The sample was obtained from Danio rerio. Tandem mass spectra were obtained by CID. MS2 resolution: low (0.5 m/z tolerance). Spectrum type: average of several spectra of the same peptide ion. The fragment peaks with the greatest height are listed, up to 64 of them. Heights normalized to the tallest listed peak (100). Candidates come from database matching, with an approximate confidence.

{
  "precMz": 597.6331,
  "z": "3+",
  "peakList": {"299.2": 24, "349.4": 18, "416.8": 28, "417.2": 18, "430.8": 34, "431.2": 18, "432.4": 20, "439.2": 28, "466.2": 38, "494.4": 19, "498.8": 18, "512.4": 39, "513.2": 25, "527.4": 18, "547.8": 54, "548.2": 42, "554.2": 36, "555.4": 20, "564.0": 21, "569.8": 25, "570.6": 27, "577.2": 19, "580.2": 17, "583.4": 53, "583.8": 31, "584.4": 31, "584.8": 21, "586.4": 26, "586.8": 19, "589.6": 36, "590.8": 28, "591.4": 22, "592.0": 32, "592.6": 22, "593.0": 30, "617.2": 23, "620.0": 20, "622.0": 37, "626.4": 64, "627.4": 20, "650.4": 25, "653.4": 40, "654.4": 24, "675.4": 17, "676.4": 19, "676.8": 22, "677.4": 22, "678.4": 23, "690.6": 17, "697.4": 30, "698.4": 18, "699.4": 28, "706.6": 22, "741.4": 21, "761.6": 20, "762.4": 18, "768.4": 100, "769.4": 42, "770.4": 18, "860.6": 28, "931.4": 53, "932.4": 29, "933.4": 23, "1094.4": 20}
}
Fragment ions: 768.4 y6+; 626.4 b6+; 547.8 y8++; 583.4 y9++; 931.4 y7+; 769.4 y6+ isotope; 653.4 y5+; 512.4 b9++; 466.2 y7++; 554.2 y4+; 430.8 b8++; 592.0 p-H2O+++; 697.4 b7+; 932.4 y7+ isotope; 439.2 y3+; 860.6 b8+; 569.8 b10++; 676.8 b12++; 627.4 b6+ isotope; 1094.4 y8+; 349.4 b7++; 698.4 b7+ isotope; 527.4 b5+
Candidates:
* GKDLLVAYYDVDYEK, 99%